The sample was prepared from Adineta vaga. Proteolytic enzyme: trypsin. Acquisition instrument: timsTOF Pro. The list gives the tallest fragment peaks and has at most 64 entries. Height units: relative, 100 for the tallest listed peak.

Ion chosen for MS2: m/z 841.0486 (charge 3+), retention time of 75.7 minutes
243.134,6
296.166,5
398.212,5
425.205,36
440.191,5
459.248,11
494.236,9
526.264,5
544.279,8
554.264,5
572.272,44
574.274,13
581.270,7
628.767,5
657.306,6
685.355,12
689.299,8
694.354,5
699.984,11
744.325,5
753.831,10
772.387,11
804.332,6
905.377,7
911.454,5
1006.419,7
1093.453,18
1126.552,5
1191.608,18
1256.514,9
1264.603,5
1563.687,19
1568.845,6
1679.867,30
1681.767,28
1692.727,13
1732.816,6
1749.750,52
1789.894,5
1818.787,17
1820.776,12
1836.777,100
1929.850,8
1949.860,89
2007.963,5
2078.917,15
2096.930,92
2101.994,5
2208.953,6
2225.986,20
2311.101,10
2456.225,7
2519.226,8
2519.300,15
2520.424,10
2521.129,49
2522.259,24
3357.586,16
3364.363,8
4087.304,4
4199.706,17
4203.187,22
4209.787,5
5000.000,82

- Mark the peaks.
  243.134 internal LE | 425.205 b4 | 459.248 y3 | 544.279 a5 | 554.264 b5-H2O | 572.272 b5 | 574.274 y4 | 628.767 y10++ | 685.355 b6 | 689.299 y5 | 753.831 y12++ | 772.387 b7 | 804.332 y6 | 905.377 y7 | 1006.419 y8 | 1093.453 y9 | 1256.514 y10 | 1563.687 y13 | 1692.727 y14 | 1749.750 y15 | 1818.787 y16-H2O | 1836.777 y16 | 1929.850 b18-H2O | 1949.860 y17 | 2078.917 y18-H2O | 2096.930 y18 | 2208.953 y19-NH3 | 2225.986 y19 | 2521.129 p

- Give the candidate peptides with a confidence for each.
  [Gln->pyro-Glu]-QALEFLSGEGHIYSTTDDDHFR
Estimated confidence: 99%